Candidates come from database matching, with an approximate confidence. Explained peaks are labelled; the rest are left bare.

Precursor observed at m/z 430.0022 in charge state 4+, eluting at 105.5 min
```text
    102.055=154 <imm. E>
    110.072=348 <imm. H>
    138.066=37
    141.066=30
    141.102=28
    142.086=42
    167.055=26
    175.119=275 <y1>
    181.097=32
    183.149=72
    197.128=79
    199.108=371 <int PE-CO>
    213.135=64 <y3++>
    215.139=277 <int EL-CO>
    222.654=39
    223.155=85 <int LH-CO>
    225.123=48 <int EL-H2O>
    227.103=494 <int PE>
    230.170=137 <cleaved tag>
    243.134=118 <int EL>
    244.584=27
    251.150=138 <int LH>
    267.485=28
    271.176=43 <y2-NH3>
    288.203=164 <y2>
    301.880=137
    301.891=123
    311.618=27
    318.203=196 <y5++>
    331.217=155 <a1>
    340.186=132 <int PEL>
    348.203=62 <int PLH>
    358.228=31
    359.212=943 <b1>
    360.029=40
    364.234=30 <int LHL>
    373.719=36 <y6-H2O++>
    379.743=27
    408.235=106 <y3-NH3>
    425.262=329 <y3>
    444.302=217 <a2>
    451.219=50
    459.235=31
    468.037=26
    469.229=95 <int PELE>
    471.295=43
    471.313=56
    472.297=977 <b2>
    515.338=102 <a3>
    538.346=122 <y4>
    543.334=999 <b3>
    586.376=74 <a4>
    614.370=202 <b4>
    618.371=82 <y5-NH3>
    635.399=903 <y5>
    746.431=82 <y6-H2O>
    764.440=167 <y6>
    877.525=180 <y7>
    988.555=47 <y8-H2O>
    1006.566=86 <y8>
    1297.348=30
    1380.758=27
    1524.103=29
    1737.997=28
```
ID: [TMT6plex]-EIAAPELEPLHLR (confident, 99%)
Modified residues: a TMT 6/10/11-plex tag on the N-terminus | Elemental formula: C75[13C]4H130N19[15N]O22 | Calculated monoisotopic mass: 1715.9773 Da | Bonds covered: 12 of 12 | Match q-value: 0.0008 | Source protein: Titin (Ttn, A2ASS6) | Location: 1677-1689 | Order not shown by the fragments: none

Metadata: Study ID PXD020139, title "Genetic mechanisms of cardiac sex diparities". The sample under study is from Mus musculus. The study examines sex differences in mouse heart proteomes across the genetically diverse Collaborative Cross founder strains, in four core genotypes mice separating hormonal from chromosomal effects, and in embryonic day 9.5 hearts. Adult hearts were quantified with TMT 10-plex sets mixing sexes and strains or genotypes; embryonic hearts were analysed label-free. Digestion protease: trypsin. These are HCD spectra acquired on Q Exactive HF.